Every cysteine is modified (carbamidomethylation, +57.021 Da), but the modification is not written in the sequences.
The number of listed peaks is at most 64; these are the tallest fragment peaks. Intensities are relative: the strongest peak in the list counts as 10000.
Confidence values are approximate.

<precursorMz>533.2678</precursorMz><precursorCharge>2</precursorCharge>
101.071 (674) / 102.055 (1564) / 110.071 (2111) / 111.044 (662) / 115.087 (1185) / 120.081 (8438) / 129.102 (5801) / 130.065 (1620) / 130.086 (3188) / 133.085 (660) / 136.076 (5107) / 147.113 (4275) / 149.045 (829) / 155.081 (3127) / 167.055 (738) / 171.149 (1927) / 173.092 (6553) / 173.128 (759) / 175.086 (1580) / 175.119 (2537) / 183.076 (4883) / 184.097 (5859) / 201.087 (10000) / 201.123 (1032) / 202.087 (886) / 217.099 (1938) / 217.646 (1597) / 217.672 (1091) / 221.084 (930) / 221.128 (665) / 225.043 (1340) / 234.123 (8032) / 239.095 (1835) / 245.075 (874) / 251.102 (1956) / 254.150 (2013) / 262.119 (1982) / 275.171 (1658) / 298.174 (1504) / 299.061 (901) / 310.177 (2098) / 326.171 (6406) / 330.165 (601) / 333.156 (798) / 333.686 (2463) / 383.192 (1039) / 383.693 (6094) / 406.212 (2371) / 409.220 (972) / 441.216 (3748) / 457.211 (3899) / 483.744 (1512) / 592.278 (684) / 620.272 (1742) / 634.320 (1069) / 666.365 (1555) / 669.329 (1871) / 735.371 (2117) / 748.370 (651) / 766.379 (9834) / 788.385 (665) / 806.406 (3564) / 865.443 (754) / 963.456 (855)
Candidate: EAVPK[Succinyl]MYK
P(correct): 99%
Calculated mass: 1064.5212 Da
Precursor mass error: -0.2 ppm
Backbone bonds with an ion: 6 of 7
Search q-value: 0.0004
Measured neutral mass: 1064.521 Da
Labelled peaks: 102.055 = a1; 129.102 = y1-H2O; 130.086 = y1-NH3; 136.076 = Y immonium; 147.113 = y1; 173.092 = a2; 183.076 = b2-H2O; 201.087 = b2; 310.177 = y2; 383.693 = y5^2; 441.216 = y3; 457.211 = PK[Succinyl]M internal; 620.272 = PK[Succinyl]MY internal; 669.329 = y4; 766.379 = y5; 865.443 = y6

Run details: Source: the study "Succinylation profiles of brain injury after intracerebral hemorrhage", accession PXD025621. The biological material was derived from Mus musculus. The sample: strain: C57BL/6; material: brain tissue; treatment: sham (saline injection); time: 3 days after surgery; extract: succinyllysine-enriched peptides. Proteolysis was carried out with trypsin. Fragment spectra were generated by HCD and measured on Q Exactive HF.